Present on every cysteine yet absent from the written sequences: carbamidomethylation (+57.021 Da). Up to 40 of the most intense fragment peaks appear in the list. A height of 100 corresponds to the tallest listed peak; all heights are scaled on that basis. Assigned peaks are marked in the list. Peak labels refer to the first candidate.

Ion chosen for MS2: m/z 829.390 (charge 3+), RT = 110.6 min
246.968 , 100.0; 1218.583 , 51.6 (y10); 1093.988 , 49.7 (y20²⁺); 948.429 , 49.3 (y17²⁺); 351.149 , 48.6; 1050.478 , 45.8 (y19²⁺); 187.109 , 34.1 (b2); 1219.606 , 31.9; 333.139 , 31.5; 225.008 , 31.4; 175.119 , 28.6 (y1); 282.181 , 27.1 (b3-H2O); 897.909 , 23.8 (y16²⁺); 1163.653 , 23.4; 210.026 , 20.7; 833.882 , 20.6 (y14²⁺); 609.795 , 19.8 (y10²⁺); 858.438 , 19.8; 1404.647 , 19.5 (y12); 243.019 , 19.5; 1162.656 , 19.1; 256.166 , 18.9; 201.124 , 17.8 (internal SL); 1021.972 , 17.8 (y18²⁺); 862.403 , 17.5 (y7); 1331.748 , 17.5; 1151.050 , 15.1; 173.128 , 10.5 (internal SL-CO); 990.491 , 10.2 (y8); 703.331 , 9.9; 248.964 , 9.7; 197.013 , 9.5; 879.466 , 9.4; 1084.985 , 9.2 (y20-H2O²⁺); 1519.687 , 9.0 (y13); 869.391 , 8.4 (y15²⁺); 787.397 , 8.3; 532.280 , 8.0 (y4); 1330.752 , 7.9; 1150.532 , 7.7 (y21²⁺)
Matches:
#1 VSLSGFTGAFDGEPMKQSDLEDR (99%)
Chemical formula: C106H164N28O39S
Backbone bonds with an ion: 15 of 22
Neutral mass: 2485.148 Da
Residues the ladder does not order: V1-S2, G12-E13, P14-M15, Q17-D19, L20-D22

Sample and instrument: Digestion: trypsin. MS instrument: Q Exactive.